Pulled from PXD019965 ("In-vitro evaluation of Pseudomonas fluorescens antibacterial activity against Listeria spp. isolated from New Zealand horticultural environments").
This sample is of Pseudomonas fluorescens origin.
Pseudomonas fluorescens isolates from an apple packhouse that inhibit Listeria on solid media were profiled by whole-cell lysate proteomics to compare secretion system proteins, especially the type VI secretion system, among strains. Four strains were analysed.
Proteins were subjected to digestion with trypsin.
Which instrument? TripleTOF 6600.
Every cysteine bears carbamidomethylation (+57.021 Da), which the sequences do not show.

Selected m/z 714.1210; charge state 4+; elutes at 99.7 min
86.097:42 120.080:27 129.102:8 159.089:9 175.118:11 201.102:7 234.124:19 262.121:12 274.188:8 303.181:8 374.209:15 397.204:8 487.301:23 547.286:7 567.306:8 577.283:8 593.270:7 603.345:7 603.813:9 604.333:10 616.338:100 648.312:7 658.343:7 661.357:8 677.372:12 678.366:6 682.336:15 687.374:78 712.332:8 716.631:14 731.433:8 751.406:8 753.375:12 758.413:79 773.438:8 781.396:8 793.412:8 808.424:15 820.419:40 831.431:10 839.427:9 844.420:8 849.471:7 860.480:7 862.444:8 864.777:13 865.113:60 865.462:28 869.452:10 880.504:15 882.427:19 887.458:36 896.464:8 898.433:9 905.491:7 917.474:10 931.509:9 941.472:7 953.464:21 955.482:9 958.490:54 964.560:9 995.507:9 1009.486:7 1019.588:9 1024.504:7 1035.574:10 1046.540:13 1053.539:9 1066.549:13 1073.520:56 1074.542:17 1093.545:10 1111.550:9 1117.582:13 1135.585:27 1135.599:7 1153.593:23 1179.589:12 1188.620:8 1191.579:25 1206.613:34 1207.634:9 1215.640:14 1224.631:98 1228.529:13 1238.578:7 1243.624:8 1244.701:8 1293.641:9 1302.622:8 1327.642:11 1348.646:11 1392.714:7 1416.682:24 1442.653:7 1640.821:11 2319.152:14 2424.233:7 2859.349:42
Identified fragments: {"y1+": 175.12, "y2+": 274.19, "y5+": 603.35, "y6+": 731.43, "y7+": 860.48, "y8+": 931.51, "y9+": 1046.54, "y10+": 1117.58, "y11+": 1188.62, "y12+": 1348.65, "y24+++": 864.78, "b2+": 262.12, "b8+": 953.46, "b12+": 1293.64, "b5-H2O+": 577.28, "b23-NH3++": 1224.63, "a2+": 234.12, "L/I immonium": 86.10, "F immonium": 120.08}
Candidate: NFGLYSDRVGALIVCAADAEKLTDVR (99%)
PTMs: only the fixed ones
Theoretical neutral mass: 2852.4491 Da
Error: +2.0 ppm
Explained intensity: 20%
Cleavages seen: 13 of 25
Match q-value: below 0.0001
Order not shown by the fragments: N1-F2, G3-R8, V9-L12, I13-V14, L22-D24